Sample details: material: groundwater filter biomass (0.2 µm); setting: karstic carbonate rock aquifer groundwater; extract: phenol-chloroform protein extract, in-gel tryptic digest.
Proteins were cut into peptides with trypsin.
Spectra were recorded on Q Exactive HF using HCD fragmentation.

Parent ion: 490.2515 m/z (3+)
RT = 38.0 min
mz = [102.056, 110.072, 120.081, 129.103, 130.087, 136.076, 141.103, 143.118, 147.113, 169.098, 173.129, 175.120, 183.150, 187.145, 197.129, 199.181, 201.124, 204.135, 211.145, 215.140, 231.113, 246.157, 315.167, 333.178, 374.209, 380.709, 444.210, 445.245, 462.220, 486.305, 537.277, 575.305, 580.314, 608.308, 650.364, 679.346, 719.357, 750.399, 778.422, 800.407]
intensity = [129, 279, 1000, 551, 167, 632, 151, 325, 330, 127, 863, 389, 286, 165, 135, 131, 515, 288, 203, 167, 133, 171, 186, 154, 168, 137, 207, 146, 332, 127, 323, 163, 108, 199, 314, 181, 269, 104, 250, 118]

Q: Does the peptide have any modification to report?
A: No, none.

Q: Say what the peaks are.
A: 147.113 y1, 204.135 y2, 333.178 y3, 462.220 y4, 575.305 y5, 719.357 y7, 169.098 b2, 445.245 b4, 608.308 b5, 679.346 b6, 129.103 y1-H2O, 130.087 y1-NH3, 315.167 y3-H2O, 444.210 y4-H2O, 141.103 a2, 580.314 a5, 374.209 PIY internal, 102.056 E immonium, 136.076 Y immonium

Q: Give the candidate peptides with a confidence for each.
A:
#1 APIYYAAGSIEEGK [99%]

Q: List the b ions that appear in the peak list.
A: b2, b4, b5 and b6.